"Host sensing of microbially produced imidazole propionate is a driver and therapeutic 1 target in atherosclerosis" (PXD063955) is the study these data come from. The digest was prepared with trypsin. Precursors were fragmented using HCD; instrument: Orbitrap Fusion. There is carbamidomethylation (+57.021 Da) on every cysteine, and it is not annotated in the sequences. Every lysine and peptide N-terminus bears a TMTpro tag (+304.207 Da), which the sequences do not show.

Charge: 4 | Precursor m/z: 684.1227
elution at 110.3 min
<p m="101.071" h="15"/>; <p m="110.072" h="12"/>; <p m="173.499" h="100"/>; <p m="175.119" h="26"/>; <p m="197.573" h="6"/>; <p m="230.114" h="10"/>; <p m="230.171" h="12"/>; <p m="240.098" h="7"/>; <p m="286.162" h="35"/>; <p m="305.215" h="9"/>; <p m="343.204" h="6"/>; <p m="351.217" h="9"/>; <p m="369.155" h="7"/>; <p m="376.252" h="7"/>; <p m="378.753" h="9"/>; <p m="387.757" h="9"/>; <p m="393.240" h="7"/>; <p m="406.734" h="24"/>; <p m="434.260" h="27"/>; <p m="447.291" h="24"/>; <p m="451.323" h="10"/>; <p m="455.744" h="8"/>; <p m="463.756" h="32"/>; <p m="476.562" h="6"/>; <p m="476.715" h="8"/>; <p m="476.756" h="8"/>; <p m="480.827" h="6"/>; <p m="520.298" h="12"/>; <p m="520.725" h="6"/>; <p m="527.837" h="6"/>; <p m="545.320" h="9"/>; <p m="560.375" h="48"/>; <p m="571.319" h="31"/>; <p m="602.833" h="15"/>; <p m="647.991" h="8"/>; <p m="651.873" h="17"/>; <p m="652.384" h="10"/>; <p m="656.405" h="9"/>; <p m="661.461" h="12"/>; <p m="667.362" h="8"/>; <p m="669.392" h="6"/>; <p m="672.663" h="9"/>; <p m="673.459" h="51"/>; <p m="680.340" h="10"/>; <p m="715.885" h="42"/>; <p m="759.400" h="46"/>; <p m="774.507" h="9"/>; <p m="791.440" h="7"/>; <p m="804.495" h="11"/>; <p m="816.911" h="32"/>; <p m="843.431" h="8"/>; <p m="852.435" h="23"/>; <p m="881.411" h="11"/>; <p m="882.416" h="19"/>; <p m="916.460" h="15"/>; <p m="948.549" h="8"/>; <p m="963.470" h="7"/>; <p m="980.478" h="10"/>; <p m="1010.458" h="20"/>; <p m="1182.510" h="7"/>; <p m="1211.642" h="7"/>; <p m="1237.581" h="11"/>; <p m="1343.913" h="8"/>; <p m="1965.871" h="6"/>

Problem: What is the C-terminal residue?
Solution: Lysine, symbol K.

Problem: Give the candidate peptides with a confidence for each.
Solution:
1) AALLTQQADSPEDREPQQK	confident

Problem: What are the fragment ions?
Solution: 451.32: y1; 804.50: y4; 545.32: y6++; 602.83: y7++; 667.36: y8++; 715.89: y9++; 759.40: y10++; 816.91: y11++; 852.44: y12++; 916.46: y13++; 980.48: y14++; 376.25: b1; 447.29: b2; 560.38: b3; 673.46: b4; 774.51: b5; 843.43: y12-H2O++; 101.07: immonium Q; 305.22: intact tag

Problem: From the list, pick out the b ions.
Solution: b1, b2, b3, b4 and b5.

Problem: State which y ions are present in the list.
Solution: y1, y4, y6, y7, y8, y9, y10, y11, y12, y13 and y14.

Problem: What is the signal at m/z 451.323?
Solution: The peak at m/z 451.323 comes from y1, that is, the last residue (K), charge 1+.

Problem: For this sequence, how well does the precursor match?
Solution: Calc. m/z 684.1220, error +1.0 ppm.